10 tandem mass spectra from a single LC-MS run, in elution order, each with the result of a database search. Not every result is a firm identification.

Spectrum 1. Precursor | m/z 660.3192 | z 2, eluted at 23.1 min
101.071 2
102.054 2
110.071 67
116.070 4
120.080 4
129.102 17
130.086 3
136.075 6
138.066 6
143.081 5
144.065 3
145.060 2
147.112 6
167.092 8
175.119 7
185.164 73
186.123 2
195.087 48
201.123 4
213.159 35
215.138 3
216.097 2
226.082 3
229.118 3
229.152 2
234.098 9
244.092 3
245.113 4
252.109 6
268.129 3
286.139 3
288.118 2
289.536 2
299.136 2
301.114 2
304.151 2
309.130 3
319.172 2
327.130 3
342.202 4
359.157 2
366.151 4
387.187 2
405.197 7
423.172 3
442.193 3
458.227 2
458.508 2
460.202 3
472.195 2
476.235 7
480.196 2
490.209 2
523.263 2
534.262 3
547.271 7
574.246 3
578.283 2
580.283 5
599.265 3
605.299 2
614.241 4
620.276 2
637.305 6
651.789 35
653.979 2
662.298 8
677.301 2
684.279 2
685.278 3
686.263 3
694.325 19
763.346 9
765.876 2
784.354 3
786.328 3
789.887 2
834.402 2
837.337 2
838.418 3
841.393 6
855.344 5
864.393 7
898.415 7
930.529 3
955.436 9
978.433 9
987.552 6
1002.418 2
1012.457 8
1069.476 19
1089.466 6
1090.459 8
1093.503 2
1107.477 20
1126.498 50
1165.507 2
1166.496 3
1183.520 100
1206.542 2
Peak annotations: -
Call: no reliable match

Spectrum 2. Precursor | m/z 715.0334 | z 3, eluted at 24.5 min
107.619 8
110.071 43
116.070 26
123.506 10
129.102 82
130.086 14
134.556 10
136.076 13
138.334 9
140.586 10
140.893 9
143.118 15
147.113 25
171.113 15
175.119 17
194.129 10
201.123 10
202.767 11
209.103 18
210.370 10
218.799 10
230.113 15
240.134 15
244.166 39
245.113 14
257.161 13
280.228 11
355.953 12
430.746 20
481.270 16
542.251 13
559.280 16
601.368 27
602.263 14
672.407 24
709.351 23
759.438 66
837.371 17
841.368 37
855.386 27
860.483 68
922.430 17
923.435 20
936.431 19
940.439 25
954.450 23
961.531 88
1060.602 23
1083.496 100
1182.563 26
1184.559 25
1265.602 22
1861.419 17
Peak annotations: y1 at 147.11, y2 at 244.17, y5 at 601.37, y6 at 672.41, y7 at 759.44, y8 at 860.48, y8++ at 430.75, y9 at 961.53, y9++ at 481.27, y10 at 1060.60, b2 at 245.11, b8 at 855.39, b9 at 954.45, b10 at 1083.50, b10++ at 542.25, b11 at 1182.56, y1-H2O at 129.10, y1-NH3 at 130.09, b8-H2O at 837.37, b12-H2O at 1265.60, int TV at 201.12, int TQ at 230.11, int QK at 257.16, imm(H) at 110.07
Call: TE[+14.0157]LHSGDTVEVTTSATQKPK 0.80

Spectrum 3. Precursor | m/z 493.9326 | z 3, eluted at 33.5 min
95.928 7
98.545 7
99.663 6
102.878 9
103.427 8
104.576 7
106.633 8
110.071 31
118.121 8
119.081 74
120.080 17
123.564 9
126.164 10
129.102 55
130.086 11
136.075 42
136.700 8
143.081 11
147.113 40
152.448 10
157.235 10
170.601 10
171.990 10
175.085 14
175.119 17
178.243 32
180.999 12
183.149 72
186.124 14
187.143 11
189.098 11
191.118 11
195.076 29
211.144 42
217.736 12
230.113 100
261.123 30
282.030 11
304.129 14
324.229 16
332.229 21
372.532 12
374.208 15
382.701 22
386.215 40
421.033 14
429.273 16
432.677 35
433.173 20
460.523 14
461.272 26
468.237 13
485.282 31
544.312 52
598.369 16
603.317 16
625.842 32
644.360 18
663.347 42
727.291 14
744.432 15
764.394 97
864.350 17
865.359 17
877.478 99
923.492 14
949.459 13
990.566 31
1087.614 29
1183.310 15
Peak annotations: y1 at 147.11, y3 at 332.23, y4 at 461.27, y5 at 663.35, y6 at 764.39, y6++ at 382.70, y7 at 877.48, y8 at 990.57, y9 at 1087.61, y9++ at 544.31, y10++ at 625.84, b2 at 230.11, b5 at 603.32, y1-H2O at 129.10, y1-NH3 at 130.09, int PIL at 324.23, int YPI at 374.21, int TW[+15.9949]E at 433.17, imm(Y) at 136.08
Call: TQYPILTW[+15.9949]EGKK 0.90

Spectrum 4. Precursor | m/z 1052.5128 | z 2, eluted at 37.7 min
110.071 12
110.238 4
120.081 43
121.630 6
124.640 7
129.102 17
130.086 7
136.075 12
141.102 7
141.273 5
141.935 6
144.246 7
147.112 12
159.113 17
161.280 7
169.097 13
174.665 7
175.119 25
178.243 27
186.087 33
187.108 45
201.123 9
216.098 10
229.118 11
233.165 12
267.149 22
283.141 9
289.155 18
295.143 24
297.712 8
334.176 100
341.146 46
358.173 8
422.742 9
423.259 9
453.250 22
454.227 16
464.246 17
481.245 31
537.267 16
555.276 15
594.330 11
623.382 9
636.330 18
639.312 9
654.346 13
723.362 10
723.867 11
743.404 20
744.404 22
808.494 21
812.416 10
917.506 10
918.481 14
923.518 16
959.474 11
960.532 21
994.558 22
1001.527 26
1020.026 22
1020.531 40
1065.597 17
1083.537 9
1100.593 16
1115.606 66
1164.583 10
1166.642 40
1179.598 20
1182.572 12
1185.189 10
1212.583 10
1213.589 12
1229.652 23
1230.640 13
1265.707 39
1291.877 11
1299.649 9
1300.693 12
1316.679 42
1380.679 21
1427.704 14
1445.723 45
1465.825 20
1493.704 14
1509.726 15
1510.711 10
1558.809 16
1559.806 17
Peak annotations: y1 at 175.12, y4 at 464.25, y10 at 1179.60, y13 at 1510.71, y16++ at 959.47, b2 at 187.11, b3 at 334.18, b4 at 481.25, b5 at 594.33, b6 at 723.36, b12 at 1380.68, y8-CH4SO at 917.51, y10-CH4SO at 1115.61, y11-CH4SO at 1230.64, y11-NH3++ at 639.31, b2-H2O at 169.10, a2 at 159.11, a4 at 453.25, int FFIE at 537.27, imm(F) at 120.08
Call: SVFFIESN[+0.9840]PTKEM[+15.9949]LSTTR 0.60 or SVFFIESNPTKEM[+15.9949]LSTTR via the M+1 peak 0.20

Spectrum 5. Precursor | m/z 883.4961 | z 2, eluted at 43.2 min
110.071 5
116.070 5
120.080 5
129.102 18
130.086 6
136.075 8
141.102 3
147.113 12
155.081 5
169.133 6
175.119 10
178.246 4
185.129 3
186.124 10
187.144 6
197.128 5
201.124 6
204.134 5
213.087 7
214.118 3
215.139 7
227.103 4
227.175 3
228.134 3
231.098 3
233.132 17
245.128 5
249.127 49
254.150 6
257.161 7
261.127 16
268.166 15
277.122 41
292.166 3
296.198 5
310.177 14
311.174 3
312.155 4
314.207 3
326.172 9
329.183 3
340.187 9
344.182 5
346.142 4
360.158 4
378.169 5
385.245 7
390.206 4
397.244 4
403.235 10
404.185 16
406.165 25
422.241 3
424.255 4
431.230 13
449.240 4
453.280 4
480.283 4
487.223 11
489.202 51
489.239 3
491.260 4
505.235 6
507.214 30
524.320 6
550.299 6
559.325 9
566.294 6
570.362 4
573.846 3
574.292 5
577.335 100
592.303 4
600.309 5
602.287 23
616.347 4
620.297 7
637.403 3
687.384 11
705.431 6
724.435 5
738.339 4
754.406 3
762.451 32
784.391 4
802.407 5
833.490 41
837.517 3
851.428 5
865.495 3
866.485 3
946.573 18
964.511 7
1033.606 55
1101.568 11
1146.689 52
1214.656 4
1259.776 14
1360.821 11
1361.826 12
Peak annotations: y1 at 147.11, y2 at 310.18, y4 at 480.28, y5 at 577.34, y6 at 705.43, y7 at 762.45, y8 at 833.49, y9 at 946.57, y10 at 1033.61, y11 at 1146.69, y11++ at 573.85, y12 at 1259.78, y13 at 1360.82, b2 at 277.12, b3 at 406.17, b4 at 507.21, b5 at 620.30, y1-H2O at 129.10, y1-NH3 at 130.09, y2-H2O at 292.17, b4-H2O at 489.20, b5-H2O at 602.29, b7-H2O at 802.41, a2 at 249.13, a3 at 378.17, a5 at 592.30, int PG at 155.08, int IA at 185.13, int GK at 186.12, int TI-CO at 187.14, int TI-H2O at 197.13, int LS at 201.12, int ET-H2O at 213.09, int TI at 215.14, int IL at 227.18, int ET at 231.10, int AGK at 257.16, int PGL at 268.17, int ILS-H2O at 296.20, int ILS at 314.21, int LET-H2O at 326.17, int SIAG at 329.18, int LET at 344.18, int LSIA at 385.25, int PGLY at 431.23, imm(Y) at 136.08, y13 isotope at 1361.83
Call: M[+31.9898]LETILSIAGKPGLYK 0.85

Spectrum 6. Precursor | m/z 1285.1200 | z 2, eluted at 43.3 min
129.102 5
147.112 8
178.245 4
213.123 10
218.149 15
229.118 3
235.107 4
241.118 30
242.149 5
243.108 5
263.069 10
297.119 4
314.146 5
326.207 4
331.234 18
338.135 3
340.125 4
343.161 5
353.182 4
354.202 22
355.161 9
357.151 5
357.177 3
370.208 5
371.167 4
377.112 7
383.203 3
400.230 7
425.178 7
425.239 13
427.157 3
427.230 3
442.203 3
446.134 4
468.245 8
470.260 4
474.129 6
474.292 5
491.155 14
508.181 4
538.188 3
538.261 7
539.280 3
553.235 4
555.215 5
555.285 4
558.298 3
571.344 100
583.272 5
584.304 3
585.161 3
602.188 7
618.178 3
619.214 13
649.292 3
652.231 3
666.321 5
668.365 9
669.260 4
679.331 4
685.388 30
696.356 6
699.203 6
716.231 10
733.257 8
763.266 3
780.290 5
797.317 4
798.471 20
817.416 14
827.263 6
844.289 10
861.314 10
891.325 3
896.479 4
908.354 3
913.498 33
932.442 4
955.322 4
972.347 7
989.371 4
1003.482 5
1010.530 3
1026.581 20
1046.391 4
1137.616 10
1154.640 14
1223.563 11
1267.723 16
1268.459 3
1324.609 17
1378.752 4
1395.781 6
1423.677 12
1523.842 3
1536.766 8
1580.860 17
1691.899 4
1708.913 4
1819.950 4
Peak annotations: y1 at 147.11, y2 at 218.15, y3 at 331.23, y4 at 474.29, y5 at 571.34, y6 at 685.39, y7 at 798.47, y8 at 913.50, y9 at 1026.58, y10 at 1154.64, y11 at 1267.72, y12 at 1395.78, y13 at 1523.84, y14 at 1580.86, y15 at 1708.91, b2 at 263.07, b3 at 377.11, b4 at 491.16, b5 at 619.21, b6 at 733.26, b7 at 861.31, b8 at 989.37, b9 at 1046.39, y1-H2O at 129.10, y6-NH3 at 668.37, y8-NH3 at 896.48, y10-NH3 at 1137.62, y12-NH3 at 1378.75, y15-NH3 at 1691.90, y16-NH3 at 1819.95, b4-CH4SO at 427.16, b4-NH3 at 474.13, b5-CH4SO at 555.22, b5-NH3 at 602.19, b6-CH4SO at 669.26, b6-NH3 at 716.23, b7-CH4SO at 797.32, b7-NH3 at 844.29, b8-NH3 at 972.35, int PE[+14.0157]-CO at 213.12, int ID at 229.12, int PE[+14.0157] at 241.12, int QL at 242.15, int NQ at 243.11, int QQG at 314.15, int DLN at 343.16, int PE[+14.0157]I at 354.20, int NPE[+14.0157] at 355.16, int NNQ at 357.15, int QID at 357.18, int QQL at 370.21, int QNQ at 371.17, int PE[+14.0157]IA at 425.24, int GQQL at 427.23, int QQGQ at 442.20, int LNPE[+14.0157] at 468.25, int LQID at 470.26
Call: M[+15.9949]DNNQNQQGQQLQIDLNPE[+14.0157]IAK 0.90

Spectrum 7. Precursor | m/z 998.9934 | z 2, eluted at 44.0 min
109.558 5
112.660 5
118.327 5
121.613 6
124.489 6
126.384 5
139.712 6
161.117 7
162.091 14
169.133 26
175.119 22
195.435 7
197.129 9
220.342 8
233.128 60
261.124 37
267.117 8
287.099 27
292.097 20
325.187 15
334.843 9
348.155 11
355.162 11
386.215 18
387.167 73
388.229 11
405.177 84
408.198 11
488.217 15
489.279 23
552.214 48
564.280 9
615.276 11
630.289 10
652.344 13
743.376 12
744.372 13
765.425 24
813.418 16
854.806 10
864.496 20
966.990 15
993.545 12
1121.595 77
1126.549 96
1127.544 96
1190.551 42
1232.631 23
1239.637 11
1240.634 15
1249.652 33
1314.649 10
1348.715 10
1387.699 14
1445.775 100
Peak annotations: y1 at 175.12, y3 at 388.23, y4 at 489.28, y5 at 652.34, y6 at 765.43, y7 at 864.50, y8 at 993.55, y10 at 1121.60, y11 at 1249.65, y12 at 1348.72, y13 at 1445.78, b2 at 261.12, b3 at 348.16, b4 at 405.18, b5 at 552.21, y11-NH3 at 1232.63, b4-H2O at 387.17, b5-CH4SO at 488.22, a2 at 233.13, prec-CH4SO++ at 966.99, int PV-CO at 169.13, int PV at 197.13, int SGM[+15.9949] at 292.10, int PVQ at 325.19
Call: [+26.0157]-AYSGM[+15.9949]PVQGAEVLYTVNR 0.90

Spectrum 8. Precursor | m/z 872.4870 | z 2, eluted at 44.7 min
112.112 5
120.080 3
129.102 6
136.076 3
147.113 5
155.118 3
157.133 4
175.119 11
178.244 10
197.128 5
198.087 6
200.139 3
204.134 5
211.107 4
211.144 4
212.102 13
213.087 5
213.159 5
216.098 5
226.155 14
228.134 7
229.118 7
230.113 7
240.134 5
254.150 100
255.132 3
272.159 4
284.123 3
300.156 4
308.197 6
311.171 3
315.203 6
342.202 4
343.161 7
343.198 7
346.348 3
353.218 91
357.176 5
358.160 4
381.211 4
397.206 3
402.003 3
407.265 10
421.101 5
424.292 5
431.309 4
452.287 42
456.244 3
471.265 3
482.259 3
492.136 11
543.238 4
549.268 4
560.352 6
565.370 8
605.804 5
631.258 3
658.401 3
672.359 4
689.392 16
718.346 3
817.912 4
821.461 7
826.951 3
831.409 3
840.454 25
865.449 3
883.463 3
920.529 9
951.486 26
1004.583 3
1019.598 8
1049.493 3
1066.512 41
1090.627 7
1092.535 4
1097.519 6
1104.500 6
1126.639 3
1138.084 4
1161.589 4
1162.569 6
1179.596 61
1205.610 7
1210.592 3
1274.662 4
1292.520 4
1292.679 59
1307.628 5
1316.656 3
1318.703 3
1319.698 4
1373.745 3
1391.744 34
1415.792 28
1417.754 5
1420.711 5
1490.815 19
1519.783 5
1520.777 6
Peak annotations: y1 at 175.12, y3 at 431.31, y4 at 560.35, y5 at 689.39, y7 at 951.49, y8 at 1066.51, y9 at 1179.60, y10 at 1292.68, y11 at 1391.74, y12 at 1490.82, b2 at 254.15, b3 at 353.22, b4 at 452.29, b5 at 565.37, y5-NH3 at 672.36, y8-NH3 at 1049.49, y9-H2O at 1161.59, y9-NH3 at 1162.57, y10-H2O at 1274.66, y11-H2O at 1373.75, a1 at 112.11, a2 at 226.16, a4 at 424.29, int VI at 213.16, int LD at 229.12, int ILD at 342.20, imm(F) at 120.08
Call: [+26.0157]-INVVILDFDEEKKR 0.90

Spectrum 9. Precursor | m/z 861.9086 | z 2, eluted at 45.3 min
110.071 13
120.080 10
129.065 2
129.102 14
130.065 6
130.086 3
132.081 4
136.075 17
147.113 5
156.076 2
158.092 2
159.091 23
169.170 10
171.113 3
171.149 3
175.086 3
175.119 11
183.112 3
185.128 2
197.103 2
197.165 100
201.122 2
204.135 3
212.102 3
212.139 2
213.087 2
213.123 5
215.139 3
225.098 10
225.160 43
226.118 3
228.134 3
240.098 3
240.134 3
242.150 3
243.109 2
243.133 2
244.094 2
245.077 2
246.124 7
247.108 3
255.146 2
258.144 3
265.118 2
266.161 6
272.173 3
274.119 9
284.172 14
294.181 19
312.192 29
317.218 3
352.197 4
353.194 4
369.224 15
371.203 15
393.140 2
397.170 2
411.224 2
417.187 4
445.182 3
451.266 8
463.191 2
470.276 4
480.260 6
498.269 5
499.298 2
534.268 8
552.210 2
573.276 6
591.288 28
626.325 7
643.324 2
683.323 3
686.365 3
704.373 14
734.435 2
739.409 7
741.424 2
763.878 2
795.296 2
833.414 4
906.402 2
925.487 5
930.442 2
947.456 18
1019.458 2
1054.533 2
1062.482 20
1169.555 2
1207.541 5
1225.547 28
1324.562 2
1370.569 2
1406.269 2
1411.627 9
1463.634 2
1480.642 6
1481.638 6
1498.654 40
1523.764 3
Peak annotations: y1 at 147.11, y2 at 284.17, y3 at 371.20, y4 at 534.27, y5 at 591.29, y6 at 704.37, y7 at 833.41, y8 at 947.46, y9 at 1062.48, y10 at 1225.55, y11 at 1411.63, y12 at 1498.65, b2 at 225.16, b3 at 312.19, b4 at 498.27, y1-H2O at 129.10, y1-NH3 at 130.09, y2-H2O at 266.16, y3-H2O at 353.19, y5-H2O at 573.28, y6-H2O at 686.37, y10-H2O at 1207.54, y12-H2O at 1480.64, y12-NH3 at 1481.64, b3-H2O at 294.18, b4-H2O at 480.26, b5-H2O at 643.32, a2 at 197.17, a4 at 470.28, int IG at 171.11, int SH-CO at 197.10, int EI-CO at 215.14, int SH at 225.10, int EI at 243.13, int NE at 244.09, int SW-CO at 246.12, int SW at 274.12, int YDN at 393.14, int GYSH at 445.18, int SWYD at 552.21, imm(H) at 110.07, imm(Y) at 136.08, imm(W) at 159.09
Call: [+26.0157]-VVSWYDNEIGYSHK 0.65

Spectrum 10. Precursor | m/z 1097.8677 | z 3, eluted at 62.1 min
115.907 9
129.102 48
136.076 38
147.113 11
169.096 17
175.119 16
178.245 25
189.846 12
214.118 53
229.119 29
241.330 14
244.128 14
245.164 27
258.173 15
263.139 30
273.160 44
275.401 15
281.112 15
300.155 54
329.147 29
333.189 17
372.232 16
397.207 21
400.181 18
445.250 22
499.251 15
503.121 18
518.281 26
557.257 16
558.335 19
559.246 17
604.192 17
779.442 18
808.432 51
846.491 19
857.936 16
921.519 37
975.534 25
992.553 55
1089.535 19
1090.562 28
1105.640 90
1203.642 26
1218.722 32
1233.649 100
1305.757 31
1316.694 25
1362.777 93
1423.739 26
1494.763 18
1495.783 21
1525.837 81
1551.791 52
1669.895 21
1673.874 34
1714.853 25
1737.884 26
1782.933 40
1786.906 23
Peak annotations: -
Call: unknown

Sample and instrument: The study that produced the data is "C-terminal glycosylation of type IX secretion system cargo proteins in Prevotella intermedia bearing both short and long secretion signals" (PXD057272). The biological material was derived from Prevotella intermedia ATCC 25611 = DSM 20706. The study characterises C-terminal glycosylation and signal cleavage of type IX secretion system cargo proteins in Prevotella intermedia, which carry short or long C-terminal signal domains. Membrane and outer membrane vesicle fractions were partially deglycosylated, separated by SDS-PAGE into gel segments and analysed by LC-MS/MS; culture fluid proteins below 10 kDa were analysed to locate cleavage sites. Sample details: strain: ATCC 25611; medium: brain-heart infusion and tryptic soy broth with hemin, vitamin K and cysteine; time: 24 h growth. Enzymatic digestion was performed using trypsin. Tandem mass spectra were obtained on Orbitrap Fusion Lumos.